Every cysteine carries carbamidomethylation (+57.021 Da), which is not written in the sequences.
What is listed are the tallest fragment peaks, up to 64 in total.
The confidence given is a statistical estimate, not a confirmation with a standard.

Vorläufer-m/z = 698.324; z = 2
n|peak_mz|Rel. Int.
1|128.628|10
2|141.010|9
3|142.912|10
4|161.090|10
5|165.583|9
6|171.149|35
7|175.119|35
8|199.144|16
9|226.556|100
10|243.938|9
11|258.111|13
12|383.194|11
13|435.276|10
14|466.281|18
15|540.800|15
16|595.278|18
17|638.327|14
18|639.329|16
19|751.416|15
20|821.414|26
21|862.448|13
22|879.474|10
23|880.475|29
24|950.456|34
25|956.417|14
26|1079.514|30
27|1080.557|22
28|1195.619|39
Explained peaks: 175.119 is y1 | 950.456 is y7 | 1079.514 is y8 | 821.414 is y6 | 595.278 is y9-H2O^2+ | 161.090 is a2 | 435.276 is y3
Peptide matches: {"STQEEQEEFLR": 0.99}
Theoretical neutral mass: 1394.6314 Da | Measured neutral mass: 1394.633 Da

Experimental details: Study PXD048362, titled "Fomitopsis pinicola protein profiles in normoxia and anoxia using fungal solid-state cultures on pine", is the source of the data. The sample was prepared from Fomitopsis pinicola. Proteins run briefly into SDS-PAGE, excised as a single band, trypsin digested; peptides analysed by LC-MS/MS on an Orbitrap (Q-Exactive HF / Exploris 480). The protease used was trypsin. Measurements were performed with Orbitrap Exploris 480 as the instrument.